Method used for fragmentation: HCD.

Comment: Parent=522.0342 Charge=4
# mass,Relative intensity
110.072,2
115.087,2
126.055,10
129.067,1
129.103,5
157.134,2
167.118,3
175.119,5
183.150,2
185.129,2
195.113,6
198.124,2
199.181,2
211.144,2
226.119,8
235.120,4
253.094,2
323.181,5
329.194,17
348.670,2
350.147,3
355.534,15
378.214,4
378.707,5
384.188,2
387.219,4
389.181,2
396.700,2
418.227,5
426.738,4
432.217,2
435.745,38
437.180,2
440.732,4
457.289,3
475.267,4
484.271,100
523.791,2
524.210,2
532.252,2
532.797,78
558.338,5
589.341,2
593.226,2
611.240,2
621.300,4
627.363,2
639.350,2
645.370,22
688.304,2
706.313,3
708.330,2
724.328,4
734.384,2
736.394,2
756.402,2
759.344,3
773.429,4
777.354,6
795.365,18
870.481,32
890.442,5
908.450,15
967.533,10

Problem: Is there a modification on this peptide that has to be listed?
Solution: None.

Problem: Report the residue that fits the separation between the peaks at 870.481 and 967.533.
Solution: Between the peaks lies a gap of 97.052, matching proline (P), for which the residue mass is 97.053.

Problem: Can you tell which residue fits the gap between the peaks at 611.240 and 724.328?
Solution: A gap of 113.088 fits leucine or isoleucine (L/I), residue mass 113.084.

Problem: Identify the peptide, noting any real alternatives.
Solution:
* SSPHDSIAIIPPPQSTKPGR (prob. 99%)

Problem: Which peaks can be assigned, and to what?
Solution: 110.072 -> imm(H), 157.134 -> internal-IA-CO, 167.118 -> internal-PP-CO, 175.119 -> y1, 183.150 -> internal-IP-CO, 185.129 -> internal-IA, 195.113 -> internal-PP, 198.124 -> internal-PQ-CO, 211.144 -> internal-IP, 226.119 -> internal-PQ, 235.120 -> internal-PH, 253.094 -> internal-HD, 329.194 -> y3, 350.147 -> internal-PHD, 355.534 -> y10^3+, 378.214 -> y7-H2O^2+, 378.707 -> y7-NH3^2+, 387.219 -> y7^2+, 389.181 -> b8-H2O^2+, 426.738 -> y8-H2O^2+, 435.745 -> y8^2+, 437.180 -> internal-SPHD, 457.289 -> y4, 475.267 -> y9-H2O^2+, 484.271 -> y9^2+, 523.791 -> y10-H2O^2+, 524.210 -> b5, 532.797 -> y10^2+, 558.338 -> y5, 589.341 -> y11^2+, 611.240 -> b6, 621.300 -> internal-PHDSIA, 627.363 -> y6-H2O, 639.350 -> internal-PPQSTK, 645.370 -> y6, 706.313 -> b7-H2O, 724.328 -> b7, 756.402 -> y7-NH3, 773.429 -> y7, 777.354 -> b8-H2O, 795.365 -> b8, 870.481 -> y8, 890.442 -> b9-H2O, 908.450 -> b9, 967.533 -> y9

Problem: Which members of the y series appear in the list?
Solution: y1, y3, y4, y5, y6, y7, y8, y9, y10 and y11.

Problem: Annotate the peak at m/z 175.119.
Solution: Ion: y1. m/z: 175.119. Corresponds to the last residue (R), charge 1+.

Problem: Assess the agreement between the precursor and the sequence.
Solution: Referenced to the computed m/z of 522.0326, the error is +3.0 ppm.